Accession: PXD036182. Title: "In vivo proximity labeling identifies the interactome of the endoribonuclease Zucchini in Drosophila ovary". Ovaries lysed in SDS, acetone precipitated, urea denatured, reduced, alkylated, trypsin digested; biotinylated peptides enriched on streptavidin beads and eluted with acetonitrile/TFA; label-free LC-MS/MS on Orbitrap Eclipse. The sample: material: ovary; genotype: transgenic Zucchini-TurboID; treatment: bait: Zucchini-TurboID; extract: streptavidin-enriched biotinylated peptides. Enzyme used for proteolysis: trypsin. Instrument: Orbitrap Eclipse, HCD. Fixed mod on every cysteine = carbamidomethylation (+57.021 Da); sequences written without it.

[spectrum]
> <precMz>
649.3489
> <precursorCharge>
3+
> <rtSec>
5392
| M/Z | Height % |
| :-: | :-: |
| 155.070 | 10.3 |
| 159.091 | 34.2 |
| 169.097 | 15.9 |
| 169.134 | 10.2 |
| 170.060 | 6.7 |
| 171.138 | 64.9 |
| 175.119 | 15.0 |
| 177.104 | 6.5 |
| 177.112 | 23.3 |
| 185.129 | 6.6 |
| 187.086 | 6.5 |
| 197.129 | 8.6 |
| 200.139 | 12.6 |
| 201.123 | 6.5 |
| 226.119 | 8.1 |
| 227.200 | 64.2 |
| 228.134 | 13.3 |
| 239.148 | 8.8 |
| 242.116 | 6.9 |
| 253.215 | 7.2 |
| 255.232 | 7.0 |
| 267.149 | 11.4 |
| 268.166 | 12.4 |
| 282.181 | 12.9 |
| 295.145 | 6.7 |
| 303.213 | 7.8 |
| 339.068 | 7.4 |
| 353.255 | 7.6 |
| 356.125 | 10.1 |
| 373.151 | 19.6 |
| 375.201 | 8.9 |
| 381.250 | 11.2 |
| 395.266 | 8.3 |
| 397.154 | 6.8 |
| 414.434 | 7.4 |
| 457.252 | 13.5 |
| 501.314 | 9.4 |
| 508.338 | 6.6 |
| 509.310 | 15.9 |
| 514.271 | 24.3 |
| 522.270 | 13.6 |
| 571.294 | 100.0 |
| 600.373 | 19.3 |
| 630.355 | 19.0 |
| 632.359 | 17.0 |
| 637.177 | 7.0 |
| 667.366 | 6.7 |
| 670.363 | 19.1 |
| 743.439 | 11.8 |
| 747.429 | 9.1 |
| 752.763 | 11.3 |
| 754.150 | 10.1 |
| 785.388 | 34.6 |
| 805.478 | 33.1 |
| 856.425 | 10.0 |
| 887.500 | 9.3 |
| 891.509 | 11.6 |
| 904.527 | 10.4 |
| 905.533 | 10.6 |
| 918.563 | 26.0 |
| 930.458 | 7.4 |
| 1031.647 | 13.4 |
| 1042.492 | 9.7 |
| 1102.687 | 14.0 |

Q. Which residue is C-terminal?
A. The residue is arginine (R).

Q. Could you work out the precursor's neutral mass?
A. Take the m/z, subtract 1.00728, multiply what remains by 3, and you get 1945.025 Da.

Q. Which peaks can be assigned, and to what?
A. 175.119 is y1+ +R; 457.252 is y5+; 514.271 is y6+ +G; 571.294 is y7+ +G; 670.363 is y8+ +V; 785.388 is y9+ +D; 856.425 is y10+ +A; 295.145 is b2+ +FF; 522.270 is b4+ +IN; 904.527 is b8+; 887.500 is b8-NH3+; 267.149 is a2+; 226.119 is int(GPA); 373.151 is int(WAD); 375.201 is int(FIN); 159.091 is immonium W; 905.533 is b8+ isotope

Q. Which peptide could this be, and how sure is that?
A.
#1 FFINLLGVWADVGGGGPAR [0.99]

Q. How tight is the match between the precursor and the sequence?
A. +2.0 ppm, based on a calculated m/z of 649.3476.

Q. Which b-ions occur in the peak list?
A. b2, b4 and b8.

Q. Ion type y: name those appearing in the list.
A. y1, y5, y6, y7, y8, y9 and y10.

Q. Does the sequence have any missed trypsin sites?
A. Zero missed sites.